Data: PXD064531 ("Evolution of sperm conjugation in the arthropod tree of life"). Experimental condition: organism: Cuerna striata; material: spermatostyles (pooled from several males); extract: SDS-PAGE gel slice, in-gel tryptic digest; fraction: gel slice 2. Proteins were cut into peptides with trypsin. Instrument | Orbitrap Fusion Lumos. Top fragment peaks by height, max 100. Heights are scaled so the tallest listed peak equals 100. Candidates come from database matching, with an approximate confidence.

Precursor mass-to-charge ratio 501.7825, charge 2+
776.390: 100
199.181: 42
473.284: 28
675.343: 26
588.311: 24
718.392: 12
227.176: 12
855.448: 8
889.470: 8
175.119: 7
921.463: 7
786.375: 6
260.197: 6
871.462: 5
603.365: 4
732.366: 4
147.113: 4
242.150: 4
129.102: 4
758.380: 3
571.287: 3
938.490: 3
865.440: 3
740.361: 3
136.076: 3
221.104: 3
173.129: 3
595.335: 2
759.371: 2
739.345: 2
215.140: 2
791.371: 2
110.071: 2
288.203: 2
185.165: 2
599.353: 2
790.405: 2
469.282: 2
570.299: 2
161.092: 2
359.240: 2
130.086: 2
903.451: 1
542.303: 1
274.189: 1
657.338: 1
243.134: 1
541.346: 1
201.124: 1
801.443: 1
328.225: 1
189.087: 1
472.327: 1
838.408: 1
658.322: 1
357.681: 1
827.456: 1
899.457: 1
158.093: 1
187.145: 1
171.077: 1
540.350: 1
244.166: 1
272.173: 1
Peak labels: 175.12 y(1) +R, 288.20 y(2) +L, 473.28 y(4) +GQ, 588.31 y(5) +N[+0.9840], 675.34 y(6) +S, 776.39 y(7) +T, 889.47 y(8) +I, 227.18 b(2) +LI, 328.23 b(3) +T, 158.09 y(1)-NH3, 571.29 y(5)-NH3, 657.34 y(6)-H2O, 658.32 y(6)-NH3, 758.38 y(7)-H2O, 759.37 y(7)-NH3, 871.46 y(8)-H2O, 199.18 a(2), 161.09 int. TS-CO, 171.08 int. TS-H2O, 187.15 int. IT-CO, 189.09 int. TS, 215.14 int. IT, 242.15 int. QL
Assignment: LITSN[+0.9840]GQLR - firm, 99%
Elemental formula: C42H75N13O15 | Calculated mass: 1001.5506 Da | Share of listed intensity explained: 72% | Backbone bonds with an ion: 7 of 8 | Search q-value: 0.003 | Protein match: non-specific serine/threonine protein kinase (g.40579, A0A1B6GMX9) | Location: 99-107